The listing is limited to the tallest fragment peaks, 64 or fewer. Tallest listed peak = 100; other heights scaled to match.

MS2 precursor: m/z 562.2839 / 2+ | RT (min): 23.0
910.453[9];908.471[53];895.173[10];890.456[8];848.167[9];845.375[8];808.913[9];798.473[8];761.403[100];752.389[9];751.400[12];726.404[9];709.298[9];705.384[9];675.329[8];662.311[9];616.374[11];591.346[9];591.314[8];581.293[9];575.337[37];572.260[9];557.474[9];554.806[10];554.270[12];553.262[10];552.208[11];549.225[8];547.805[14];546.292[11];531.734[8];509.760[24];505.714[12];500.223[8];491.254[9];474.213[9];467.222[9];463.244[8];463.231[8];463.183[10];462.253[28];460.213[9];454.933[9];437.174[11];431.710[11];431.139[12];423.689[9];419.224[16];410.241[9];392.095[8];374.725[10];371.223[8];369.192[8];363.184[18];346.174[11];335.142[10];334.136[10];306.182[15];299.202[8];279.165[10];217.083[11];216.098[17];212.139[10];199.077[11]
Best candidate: SQFGEIVESK
Confidence in the match: 99%
PTMs: none; Elemental formula: C49H78N12O18; Precursor mass error: -2.2 ppm; Cleavages seen: 5 of 9; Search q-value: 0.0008; Residues whose order the peaks leave open: S1-Q2, G4-E5, E8-K10
Labelled peaks:
b2+	216.098
y5-H2O++	279.165
internal-FGE	334.136
y3+	363.184
y4+	462.253
y9-H2O++	509.760
b5+	549.225
y5+	575.337
b6+	662.311
y7+	761.403
y8-H2O+	890.456
y8+	908.471

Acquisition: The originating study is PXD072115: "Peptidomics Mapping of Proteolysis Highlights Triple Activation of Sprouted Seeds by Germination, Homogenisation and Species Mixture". These spectra were measured on timsTOF Pro.